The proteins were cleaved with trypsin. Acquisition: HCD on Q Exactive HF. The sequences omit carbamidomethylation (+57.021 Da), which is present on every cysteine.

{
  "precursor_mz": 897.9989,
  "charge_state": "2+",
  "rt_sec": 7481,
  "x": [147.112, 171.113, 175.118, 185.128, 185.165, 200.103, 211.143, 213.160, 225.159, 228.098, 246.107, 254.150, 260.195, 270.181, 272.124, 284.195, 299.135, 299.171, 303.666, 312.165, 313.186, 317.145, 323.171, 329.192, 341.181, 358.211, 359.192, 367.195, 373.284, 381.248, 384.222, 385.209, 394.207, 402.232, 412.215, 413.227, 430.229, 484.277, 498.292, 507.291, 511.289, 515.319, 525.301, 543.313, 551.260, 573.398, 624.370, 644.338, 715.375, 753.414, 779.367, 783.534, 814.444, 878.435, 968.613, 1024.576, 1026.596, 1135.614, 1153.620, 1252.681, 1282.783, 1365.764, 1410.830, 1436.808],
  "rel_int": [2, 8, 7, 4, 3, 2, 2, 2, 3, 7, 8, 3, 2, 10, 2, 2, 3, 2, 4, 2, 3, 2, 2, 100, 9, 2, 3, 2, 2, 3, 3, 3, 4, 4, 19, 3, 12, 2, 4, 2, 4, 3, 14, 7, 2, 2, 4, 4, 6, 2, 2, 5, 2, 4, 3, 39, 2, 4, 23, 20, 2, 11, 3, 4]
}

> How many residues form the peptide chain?
Residue count: 18.

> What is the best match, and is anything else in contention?
#1 SGTLALVEPLVASLDPGR (99%)

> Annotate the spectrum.
175.118 = y(1), 185.128 = int(LA), 185.165 = int(LV-CO), 211.143 = int(PL), 213.160 = int(LV), 228.098 = b(3)-H2O, 246.107 = b(3), 284.195 = int(ALV), 312.165 = y(3)-NH3, 329.192 = y(3), 341.181 = b(4)-H2O, 359.192 = b(4), 381.248 = int(PLVA), 402.232 = a(5), 412.215 = b(5)-H2O, 430.229 = b(5), 515.319 = a(6), 525.301 = b(6)-H2O, 543.313 = b(6), 624.370 = b(7)-H2O, 644.338 = y(6), 715.375 = y(7), 753.414 = b(8)-H2O, 814.444 = y(8), 1024.576 = y(10), 1135.614 = y(11)-H2O, 1153.620 = y(11), 1252.681 = y(12), 1365.764 = y(13), 1436.808 = y(14)
Likely also present: VAVLGASGGIGQPLSLLLK [z=2] - 147.112 = y(1), 171.113 = b(2), 260.195 = y(2), 270.181 = b(3), 573.398 = y(5), 783.534 = y(7), 968.613 = y(9), 1410.830 = y(15)